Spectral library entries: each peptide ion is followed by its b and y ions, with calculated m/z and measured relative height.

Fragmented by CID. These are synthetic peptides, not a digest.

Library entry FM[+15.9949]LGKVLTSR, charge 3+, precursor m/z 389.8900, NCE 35
131.579	1	y2 2+
175.119	1	y1
182.103	1	y3 2+
238.645	3	y4 2+
262.151	5	y2
288.179	4	y5 2+
295.111	19	b2
297.159	2	b5 2+
346.694	8	b6 2+
352.227	3	y6 2+
363.199	49	y3
380.737	17	y7 2+
403.236	10	b7 2+
408.195	5	b3
437.279	100	y8 2+
453.760	1	b8 2+
465.217	2	b4
476.283	21	y4
497.276	1	b9 2+
510.797	17	y9 2+
575.351	6	y5
593.312	7	b5
692.380	5	b6
703.446	1	y6
760.468	1	y7
805.464	1	b7
906.512	1	b8

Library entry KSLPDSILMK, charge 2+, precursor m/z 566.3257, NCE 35
216.134	4	b2
271.153	2	b5 2+
278.153	8	y2
296.180	3	y5 2+
329.218	14	b3
371.211	3	b7 2+
391.237	10	y3
402.220	9	y7 2+
426.271	4	b4
427.753	5	b8 2+
458.762	10	y8 2+
493.273	3	b9 2+
502.278	6	y9 2+
504.321	5	y4
541.298	18	b5
591.353	29	y5
628.330	3	b6
706.380	9	y6
741.414	10	b7
803.433	96	y7
854.498	27	b8
916.517	30	y8
985.539	30	b9
1003.549	100	y9

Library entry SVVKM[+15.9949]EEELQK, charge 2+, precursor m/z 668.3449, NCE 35
187.108	1	b2
275.171	3	y2
281.157	1	b5 2+
286.176	6	b3
345.678	1	b6 2+
388.195	17	y6 2+
388.255	17	y3
410.199	1	b7 2+
414.271	5	b4
474.721	3	b8 2+
517.298	27	y4
525.760	43	y8 2+
531.263	3	b9 2+
561.307	9	b5
575.295	100	y9 2+
595.292	5	b10 2+
624.829	7	y10 2+
646.341	27	y5
690.349	9	b6
775.383	23	y6
819.392	16	b7
922.419	63	y7
948.434	24	b8
1050.514	23	y8
1061.518	21	b9
1149.582	11	y9
1189.577	19	b10

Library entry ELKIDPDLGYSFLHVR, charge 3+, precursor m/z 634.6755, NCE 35
175.119	1	y1
186.118	1	b3 2+
206.127	3	y3 2+
242.660	1	b4 2+
243.134	2	b2
262.669	3	y4 2+
274.187	12	y2
300.174	1	b5 2+
336.203	7	y5 2+
371.229	2	b3
379.719	14	y6 2+
406.213	1	b7 2+
411.246	39	y3
461.251	21	y7 2+
462.755	4	b8 2+
484.313	3	b4
489.761	27	y8 2+
491.266	4	b9 2+
524.330	33	y4
546.303	80	y9 2+
572.798	4	b10 2+
599.340	14	b5
603.817	1	y10 2+
616.314	8	b11 2+
652.343	100	y11 2+
671.399	37	y5
689.848	1	b12 2+
696.393	1	b6
709.857	50	y12 2+
746.390	2	b13 2+
758.431	60	y6
766.399	41	y13 2+
811.420	13	b7
814.920	8	b14 2+
830.446	17	y14 2+
864.454	8	b15 2+
886.988	1	y15 2+
921.494	12	y7
924.504	3	b8
978.516	21	y8
981.525	8	b9
1091.600	2	y9
1144.589	2	b10
1206.627	1	y10
1231.620	1	b11
1303.679	1	y11
1378.689	1	b12
1491.773	1	b13